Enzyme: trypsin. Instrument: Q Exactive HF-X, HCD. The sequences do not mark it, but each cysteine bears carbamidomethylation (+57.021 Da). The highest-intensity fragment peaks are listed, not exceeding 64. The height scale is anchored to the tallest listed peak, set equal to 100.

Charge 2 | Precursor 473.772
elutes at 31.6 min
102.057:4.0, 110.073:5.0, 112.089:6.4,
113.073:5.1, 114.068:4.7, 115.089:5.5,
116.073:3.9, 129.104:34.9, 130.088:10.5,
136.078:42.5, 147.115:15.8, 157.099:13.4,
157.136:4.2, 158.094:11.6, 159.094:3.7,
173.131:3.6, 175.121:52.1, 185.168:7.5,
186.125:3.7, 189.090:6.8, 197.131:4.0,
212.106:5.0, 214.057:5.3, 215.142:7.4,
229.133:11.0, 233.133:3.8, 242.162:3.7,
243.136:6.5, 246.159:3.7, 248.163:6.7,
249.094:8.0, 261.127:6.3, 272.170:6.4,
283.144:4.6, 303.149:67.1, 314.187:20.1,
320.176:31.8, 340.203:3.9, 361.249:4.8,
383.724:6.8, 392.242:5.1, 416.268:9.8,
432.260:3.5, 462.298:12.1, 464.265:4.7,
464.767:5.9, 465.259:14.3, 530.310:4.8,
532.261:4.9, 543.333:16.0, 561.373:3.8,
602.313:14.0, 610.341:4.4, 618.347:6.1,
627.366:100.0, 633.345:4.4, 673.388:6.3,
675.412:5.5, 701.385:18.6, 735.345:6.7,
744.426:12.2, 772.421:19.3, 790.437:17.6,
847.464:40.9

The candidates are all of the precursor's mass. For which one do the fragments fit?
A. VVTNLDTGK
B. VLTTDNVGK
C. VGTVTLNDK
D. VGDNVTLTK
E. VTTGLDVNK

VGDNVTLTK, option D. Matched b and y ions: 2 for A, 2 for B, 4 for C, 8 for D and 2 for E.

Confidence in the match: confident, 99%
Peak identities: 129.104 is a2, 130.088 is y1-NH3, 147.115 is y1, 157.099 is b2, 248.163 is y2, 361.249 is y3, 462.298 is y4, 464.767 is precursor-H2O++, 465.259 is precursor-NH3++, 561.373 is y5, 675.412 is y6, 790.437 is y7, 847.464 is y8